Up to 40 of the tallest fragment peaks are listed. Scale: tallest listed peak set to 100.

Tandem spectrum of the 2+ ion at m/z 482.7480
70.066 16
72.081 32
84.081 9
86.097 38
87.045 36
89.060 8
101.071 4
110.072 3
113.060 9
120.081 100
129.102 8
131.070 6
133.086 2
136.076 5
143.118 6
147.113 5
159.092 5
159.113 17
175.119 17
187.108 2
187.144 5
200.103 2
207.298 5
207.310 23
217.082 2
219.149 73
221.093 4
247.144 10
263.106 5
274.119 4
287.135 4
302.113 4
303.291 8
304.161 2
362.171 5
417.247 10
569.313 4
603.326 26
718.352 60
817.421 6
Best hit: FVDWIER
Confidence: secure
Other candidates: none
Mods: none; Elemental formula: C46H65N11O12; Error: +0.0 ppm; Share of listed intensity explained: 67%; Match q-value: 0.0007; Protein: Plasminogen (Plg, P20918); Species: Mus musculus; Measured neutral mass: 963.481 Da; Order not shown by the fragments: none
Ion assignments:
70.066 16 ?
72.081 32 immonium V
84.081 9 ?
86.097 38 immonium L/I
87.045 36 ?
89.060 8 ?
101.071 4 ?
110.072 3 ?
113.060 9 ?
120.081 100 immonium F
129.102 8 ?
131.070 6 ?
133.086 2 ?
136.076 5 ?
143.118 6 ?
147.113 5 ?
159.092 5 immonium W
159.113 17 ?
175.119 17 y1+
187.108 2 ?
187.144 5 ?
200.103 2 ?
207.298 5 ?
207.310 23 ?
217.082 2 ?
219.149 73 a2+
221.093 4 ?
247.144 10 b2+
263.106 5 ?
274.119 4 int DW-CO
287.135 4 y2-NH3+
302.113 4 int DW
303.291 8 ?
304.161 2 y2+
362.171 5 b3+
417.247 10 y3+
569.313 4 ?
603.326 26 y4+
718.352 60 y5+
817.421 6 y6+

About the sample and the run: Origin (species): Mus musculus. Recorded for this sample: strain: TSGFP trophoblast stem cell line; material: trophoblast stem cells; genotype: Tbl1x-3xFlag overexpression; treatment: PD0325901; dose: 3 µM; extract: anti-FLAG co-immunoprecipitation of nuclear extract, on-bead digest; method: Q Exactive HF. The peptides result from digestion with trypsin. Fragmentation = HCD.